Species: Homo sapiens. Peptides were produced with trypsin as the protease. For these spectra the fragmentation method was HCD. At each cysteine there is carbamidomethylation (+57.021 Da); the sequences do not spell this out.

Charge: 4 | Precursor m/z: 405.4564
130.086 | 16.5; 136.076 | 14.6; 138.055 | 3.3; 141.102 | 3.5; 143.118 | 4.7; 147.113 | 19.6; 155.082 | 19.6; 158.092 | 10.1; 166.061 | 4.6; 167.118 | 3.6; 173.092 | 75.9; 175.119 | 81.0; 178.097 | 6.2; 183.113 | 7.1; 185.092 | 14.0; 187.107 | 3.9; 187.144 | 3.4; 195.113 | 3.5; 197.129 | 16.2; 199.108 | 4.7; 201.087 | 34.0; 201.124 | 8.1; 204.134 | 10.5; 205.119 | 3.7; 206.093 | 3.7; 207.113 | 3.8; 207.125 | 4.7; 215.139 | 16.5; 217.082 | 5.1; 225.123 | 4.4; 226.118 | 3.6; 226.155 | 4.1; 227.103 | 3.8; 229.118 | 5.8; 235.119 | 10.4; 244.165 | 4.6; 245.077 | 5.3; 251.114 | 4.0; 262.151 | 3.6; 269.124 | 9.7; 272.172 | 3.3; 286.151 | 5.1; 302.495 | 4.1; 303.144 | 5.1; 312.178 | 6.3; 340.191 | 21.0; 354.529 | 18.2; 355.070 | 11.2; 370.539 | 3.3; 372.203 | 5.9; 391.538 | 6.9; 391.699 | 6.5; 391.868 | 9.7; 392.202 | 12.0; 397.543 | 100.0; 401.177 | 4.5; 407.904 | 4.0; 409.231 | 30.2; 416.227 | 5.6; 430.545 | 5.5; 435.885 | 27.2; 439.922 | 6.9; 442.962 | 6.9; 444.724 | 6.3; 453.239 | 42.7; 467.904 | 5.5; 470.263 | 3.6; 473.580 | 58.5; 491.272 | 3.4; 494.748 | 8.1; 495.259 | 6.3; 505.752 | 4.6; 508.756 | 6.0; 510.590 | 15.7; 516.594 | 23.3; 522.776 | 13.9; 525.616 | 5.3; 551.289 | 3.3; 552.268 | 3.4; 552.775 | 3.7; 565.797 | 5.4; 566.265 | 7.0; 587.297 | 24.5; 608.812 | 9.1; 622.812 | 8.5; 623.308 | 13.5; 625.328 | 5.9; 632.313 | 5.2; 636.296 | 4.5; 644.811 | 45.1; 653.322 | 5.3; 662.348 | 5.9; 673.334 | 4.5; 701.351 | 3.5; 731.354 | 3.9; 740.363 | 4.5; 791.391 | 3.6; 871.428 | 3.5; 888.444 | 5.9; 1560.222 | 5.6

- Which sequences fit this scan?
  AELDERPEGGRPHR
Confidence in the match: very strong
Lower-ranked matches: none close

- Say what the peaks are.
  y1+ 175.119; y2+ 312.178; y3+ 409.231; y3++ 205.119; y6++ 340.191; y8++ 453.239; y8+++ 302.495; y9+++ 354.529; y10+++ 397.543; y11++ 653.322; y11+++ 435.885; y12+++ 473.580; y13+++ 516.594; b2+ 201.087; y1-NH3+ 158.092; y3-NH3+ 392.202; y6-NH3+ 662.348; y7-NH3+ 791.391; y8-NH3+ 888.444; y8-NH3++ 444.724; y9-NH3++ 522.776; y10-NH3++ 587.297; y11-NH3++ 644.811; y12-NH3++ 701.351; a2+ 173.092; internal PE-CO 199.108; internal LD-CO 201.124; internal PH-CO 207.125; internal DE-CO 217.082; internal PE 227.103; internal LD 229.118; internal PH 235.119; internal DE 245.077; internal ER 286.151; internal DER 401.177

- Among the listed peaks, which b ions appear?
  b2.

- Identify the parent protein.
  RNA-binding protein 20 (RBM20, Q5T481), residues 721 to 734.

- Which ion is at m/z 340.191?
  The ion observed at m/z 340.191 is y6++. It represents the last 6 residues (GGRPHR), charge 2+.

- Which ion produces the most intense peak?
  The peak at m/z 397.543 is assigned to y10+++, which represents the last 10 residues (ERPEGGRPHR), charge 3+.